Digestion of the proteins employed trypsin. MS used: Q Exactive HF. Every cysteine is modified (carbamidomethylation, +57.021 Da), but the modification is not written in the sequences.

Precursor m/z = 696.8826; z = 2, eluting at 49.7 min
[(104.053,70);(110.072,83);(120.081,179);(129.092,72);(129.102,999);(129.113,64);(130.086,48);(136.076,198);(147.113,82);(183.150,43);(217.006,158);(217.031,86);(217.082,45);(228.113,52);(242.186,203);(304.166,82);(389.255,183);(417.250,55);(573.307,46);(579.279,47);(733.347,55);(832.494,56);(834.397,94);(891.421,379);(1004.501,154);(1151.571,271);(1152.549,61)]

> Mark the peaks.
147.113 (y1), 579.279 (y5), 834.397 (y8), 891.421 (y9), 1004.501 (y10), 1151.571 (y11), 242.186 (b2), 389.255 (b3), 129.102 (y1-H2O), 130.086 (y1-NH3), 104.053 (M immonium), 120.081 (F immonium)

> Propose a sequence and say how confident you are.
#1 IKFIGPSASVMDK: 99%

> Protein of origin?
Biotin carboxylase (IGS65_000110, A0AAX1K2Z3), residues 100 to 112 (shared; other genes: 1).

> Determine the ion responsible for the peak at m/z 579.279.
The ion observed at m/z 579.279 is y5. It represents the last 5 residues (SVMDK), charge 1+.